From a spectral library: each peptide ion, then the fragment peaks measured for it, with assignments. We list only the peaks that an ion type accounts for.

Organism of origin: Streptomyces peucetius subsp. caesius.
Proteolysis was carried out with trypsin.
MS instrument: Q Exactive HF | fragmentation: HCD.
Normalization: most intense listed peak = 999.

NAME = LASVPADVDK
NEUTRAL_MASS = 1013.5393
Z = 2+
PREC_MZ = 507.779
No.,Peak m/z,norm. int.,annotation
1,72.081,185,imm V
2,84.081,110,imm K-NH3
3,86.097,999,imm L/I
4,129.102,198,y1-H2O
5,130.087,55,y1-NH3
6,141.102,118,internal-PA-CO
7,147.113,108,y1
8,157.134,471,a2
9,159.076,52,internal-AS
10,159.113,117,internal-SV-CO
11,169.098,39,internal-PA
12,185.129,388,b2
13,187.108,39,internal-SV
14,254.150,380,b3-H2O
15,262.140,67,y2
16,272.162,136,b3
17,284.124,250,internal-PAD
18,322.667,100,y6^2
19,353.218,55,b4-H2O
20,355.198,123,internal-ASVP
21,361.210,81,y3
22,383.194,115,internal-VPAD
23,476.234,52,y4
24,498.219,202,internal-PADVD
25,547.274,35,y5
26,626.312,66,y6-H2O
27,644.325,761,y6
28,901.472,42,y9
Certainty: 99%

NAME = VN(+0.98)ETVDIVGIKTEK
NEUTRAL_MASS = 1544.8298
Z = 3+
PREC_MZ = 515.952
No.,Peak m/z,norm. int.,annotation
1,129.102,928,y1-H2O
2,130.087,177,y1-NH3
3,147.113,246,y1
4,187.108,300,a2
5,215.103,353,b2
6,316.150,504,a3
7,328.115,764,internal-N(+0.98)ET-H2O
8,328.185,185,internal-VDI
9,346.124,454,internal-N(+0.98)ET
10,377.203,402,y3
11,385.206,296,internal-DIVG
12,427.182,269,b4-H2O
13,445.191,155,b4
14,505.299,394,y4
15,675.405,999,y6
16,774.477,554,y7
17,887.552,309,y8
18,1002.587,628,y9
19,1101.649,165,y10
Certainty: 98%